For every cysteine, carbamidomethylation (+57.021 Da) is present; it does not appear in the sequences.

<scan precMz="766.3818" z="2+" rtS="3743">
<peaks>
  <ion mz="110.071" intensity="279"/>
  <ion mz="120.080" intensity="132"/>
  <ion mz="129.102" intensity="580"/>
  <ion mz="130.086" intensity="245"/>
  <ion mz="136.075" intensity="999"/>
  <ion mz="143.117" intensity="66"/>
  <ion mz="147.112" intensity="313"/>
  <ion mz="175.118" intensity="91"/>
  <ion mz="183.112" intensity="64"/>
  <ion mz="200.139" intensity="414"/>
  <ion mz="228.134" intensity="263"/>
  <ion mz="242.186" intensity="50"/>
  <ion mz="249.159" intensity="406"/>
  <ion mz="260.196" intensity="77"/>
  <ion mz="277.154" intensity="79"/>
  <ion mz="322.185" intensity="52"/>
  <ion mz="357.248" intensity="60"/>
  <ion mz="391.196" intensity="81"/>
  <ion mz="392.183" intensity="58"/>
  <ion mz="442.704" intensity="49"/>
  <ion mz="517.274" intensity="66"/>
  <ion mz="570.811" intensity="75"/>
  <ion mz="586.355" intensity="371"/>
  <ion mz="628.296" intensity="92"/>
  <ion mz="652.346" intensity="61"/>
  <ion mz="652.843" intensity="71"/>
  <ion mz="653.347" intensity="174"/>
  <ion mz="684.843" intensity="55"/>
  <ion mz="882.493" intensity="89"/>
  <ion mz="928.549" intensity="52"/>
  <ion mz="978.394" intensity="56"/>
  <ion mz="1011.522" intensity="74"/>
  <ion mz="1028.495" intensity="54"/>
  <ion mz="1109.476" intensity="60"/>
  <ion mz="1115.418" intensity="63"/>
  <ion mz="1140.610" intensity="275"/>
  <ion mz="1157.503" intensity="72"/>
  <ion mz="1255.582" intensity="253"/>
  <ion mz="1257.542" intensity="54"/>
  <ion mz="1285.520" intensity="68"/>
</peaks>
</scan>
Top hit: YLDEETKETYLK - 99%
PTMs: none
Formula: C69H106N14O25
Calculated monoisotopic mass: 1530.7454 Da
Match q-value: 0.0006
Measured neutral mass: 1530.749 Da
Annotated peaks:
129.102 → y1-H2O
130.086 → y1-NH3
136.075 → immonium Y
147.112 → y1
242.186 → y2-H2O
249.159 → a2
260.196 → y2
277.154 → b2
392.183 → b3
628.296 → y10^2+
653.347 → y5
684.843 → y11^2+
882.493 → y7
1011.522 → y8
1109.476 → b9
1255.582 → y10

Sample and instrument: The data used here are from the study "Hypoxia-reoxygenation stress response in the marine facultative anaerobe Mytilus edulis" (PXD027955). Source species: Mytilus edulis. Conditions of this sample: material: digestive gland mitochondria; extract: phosphoprotein enrichment; treatment: hypoxia-reoxygenation (10 min anoxia, 15 min reoxygenation). Proteins were digested with trypsin. For these measurements the instrument was Q Exactive.